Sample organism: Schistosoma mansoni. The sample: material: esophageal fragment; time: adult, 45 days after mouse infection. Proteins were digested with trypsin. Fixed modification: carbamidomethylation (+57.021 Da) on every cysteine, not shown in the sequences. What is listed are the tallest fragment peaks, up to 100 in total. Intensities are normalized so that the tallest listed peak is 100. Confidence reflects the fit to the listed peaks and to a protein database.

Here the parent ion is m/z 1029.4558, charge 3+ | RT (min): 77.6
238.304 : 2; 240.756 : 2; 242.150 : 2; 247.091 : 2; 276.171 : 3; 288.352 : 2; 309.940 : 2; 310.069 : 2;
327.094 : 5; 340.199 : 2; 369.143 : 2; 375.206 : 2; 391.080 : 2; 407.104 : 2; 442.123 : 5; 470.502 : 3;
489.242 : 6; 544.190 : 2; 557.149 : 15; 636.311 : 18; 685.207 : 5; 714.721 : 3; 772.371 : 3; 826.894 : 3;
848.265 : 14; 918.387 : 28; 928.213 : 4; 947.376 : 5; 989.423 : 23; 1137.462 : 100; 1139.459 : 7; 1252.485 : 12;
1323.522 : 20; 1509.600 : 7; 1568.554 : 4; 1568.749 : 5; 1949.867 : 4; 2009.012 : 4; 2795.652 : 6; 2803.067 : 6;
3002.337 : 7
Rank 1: FKEPPAFGAMCDLLWADPCEDFGQER (probable, 90%)
PTMs: only the fixed ones
Molecular formula: C137H196N34O42S3
Intensity explained: 49%
Bonds covered: 7 of 25
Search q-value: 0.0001
Stretches of unproven order: F1-K2, E3-L14, P18-D21, G23-R26
Peak annotations: 489.24 -> y4, 636.31 -> y5, 1137.46 -> y9, 1252.49 -> y10, 1323.52 -> y11, 1509.60 -> y12, 276.17 -> b2, 1949.87 -> b17, 407.10 -> internal MCD